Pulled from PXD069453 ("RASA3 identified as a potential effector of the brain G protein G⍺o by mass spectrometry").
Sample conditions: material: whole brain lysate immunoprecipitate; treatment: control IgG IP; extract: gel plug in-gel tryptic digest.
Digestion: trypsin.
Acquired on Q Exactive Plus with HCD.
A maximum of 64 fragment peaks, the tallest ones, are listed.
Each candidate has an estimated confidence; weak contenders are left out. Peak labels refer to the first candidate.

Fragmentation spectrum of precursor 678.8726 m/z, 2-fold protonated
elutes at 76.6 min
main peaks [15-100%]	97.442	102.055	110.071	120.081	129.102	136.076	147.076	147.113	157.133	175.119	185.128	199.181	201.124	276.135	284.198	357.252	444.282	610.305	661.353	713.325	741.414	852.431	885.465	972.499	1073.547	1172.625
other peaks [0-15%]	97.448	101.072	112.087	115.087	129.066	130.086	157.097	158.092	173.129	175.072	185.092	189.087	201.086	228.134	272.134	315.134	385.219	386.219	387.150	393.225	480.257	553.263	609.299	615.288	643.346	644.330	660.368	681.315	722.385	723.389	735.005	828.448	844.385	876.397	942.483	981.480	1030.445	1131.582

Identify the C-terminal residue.
Lysine [K].

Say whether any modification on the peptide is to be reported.
No modifications to list.

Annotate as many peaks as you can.
- 147.113: y1+
- 357.252: y3+
- 444.282: y4+
- 741.414: y7+
- 828.448: y8+
- 885.465: y9+
- 972.499: y10+
- 1073.547: y11+
- 1172.625: y12+
- 185.128: b2+
- 284.198: b3+
- 129.102: y1-H2O+
- 130.086: y1-NH3+
- 157.133: a2+
- 157.097: internal-SP-CO
- 173.129: internal-VT-CO
- 185.092: internal-SP
- 189.087: internal-TS
- 201.086: internal-AE
- 201.124: internal-VT
- 102.055: imm(E)

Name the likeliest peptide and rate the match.
  ALVTSGSPAESPLK, high
Likely co-fragmented peptide: SGGRPEEYEGEYQC(cam)FAR, 3+, precursor 678.96. Ions: y1+ 175.119, y3+ 393.225, y5+ 681.315, b7+ 713.325, y8+ 1030.445